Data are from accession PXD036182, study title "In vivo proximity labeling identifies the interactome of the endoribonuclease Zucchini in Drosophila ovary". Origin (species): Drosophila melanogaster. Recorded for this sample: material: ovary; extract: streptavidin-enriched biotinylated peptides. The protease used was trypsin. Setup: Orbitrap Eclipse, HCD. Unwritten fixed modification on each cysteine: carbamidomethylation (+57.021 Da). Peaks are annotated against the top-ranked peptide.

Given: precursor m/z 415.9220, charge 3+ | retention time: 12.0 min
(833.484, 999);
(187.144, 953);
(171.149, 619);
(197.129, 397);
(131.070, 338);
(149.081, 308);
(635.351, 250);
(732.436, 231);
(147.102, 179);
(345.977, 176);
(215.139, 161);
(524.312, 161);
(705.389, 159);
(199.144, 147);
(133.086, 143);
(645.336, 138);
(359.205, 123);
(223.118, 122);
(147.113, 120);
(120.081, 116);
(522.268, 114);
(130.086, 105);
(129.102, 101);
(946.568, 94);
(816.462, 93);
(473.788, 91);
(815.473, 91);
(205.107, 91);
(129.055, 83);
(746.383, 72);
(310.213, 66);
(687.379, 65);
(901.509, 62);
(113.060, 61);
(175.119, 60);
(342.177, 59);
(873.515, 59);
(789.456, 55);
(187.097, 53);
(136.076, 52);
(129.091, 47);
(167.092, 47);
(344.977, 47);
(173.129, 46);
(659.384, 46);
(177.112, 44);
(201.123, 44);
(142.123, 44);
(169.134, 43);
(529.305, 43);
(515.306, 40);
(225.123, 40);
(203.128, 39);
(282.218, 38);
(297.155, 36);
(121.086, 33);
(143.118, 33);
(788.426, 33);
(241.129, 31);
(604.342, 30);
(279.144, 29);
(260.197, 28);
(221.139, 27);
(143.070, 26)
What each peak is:
- y1, 147.113
- y2, 260.197
- y7, 732.436
- y8, 833.484
- y9, 946.568
- y9++, 473.788
- y10++, 524.312
- b2, 199.144
- y1-H2O, 129.102
- y1-NH3, 130.086
- y4-NH3++, 201.123
- y8-H2O, 815.473
- y8-NH3, 816.462
- y10-H2O++, 515.306
- a2, 171.149
Potential peptides:
1. VVTITGTRGTLK	confident
Matched intensity: 36% | Cleavages seen: 6 of 11 | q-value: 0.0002 | From protein: Large ribosomal subunit protein uL6 (RpL9, P50882) | Protein positions: 24-35 | Measured neutral mass: 1244.744 Da